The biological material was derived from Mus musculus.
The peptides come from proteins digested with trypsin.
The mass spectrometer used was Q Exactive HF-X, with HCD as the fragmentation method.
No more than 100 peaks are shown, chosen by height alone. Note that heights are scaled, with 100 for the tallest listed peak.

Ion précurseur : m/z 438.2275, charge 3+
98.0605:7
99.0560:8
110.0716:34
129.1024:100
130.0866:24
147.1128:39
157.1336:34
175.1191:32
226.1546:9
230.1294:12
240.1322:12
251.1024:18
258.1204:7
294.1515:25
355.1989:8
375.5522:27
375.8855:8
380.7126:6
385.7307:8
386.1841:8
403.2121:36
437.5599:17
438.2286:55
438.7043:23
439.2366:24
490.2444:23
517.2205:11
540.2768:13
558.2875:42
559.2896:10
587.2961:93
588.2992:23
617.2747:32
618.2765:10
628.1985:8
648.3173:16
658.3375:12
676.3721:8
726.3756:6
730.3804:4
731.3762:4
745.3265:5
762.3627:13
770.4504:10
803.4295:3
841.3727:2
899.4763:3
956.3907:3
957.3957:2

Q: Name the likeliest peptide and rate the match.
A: AKEATGPAPSPMR [confident, 98%]

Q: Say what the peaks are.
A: y5 at 587.30 | p³⁺ at 438.23 | b6 at 558.29 | y3 at 403.21 | y1 at 175.12 | y5²⁺ at 294.15 | y5 13C at 588.30 | y4 at 490.24 | b6-H2O at 540.28 | y6 at 658.34 | b6 13C at 559.29 | y3-NH3 at 386.18 | b8 at 726.38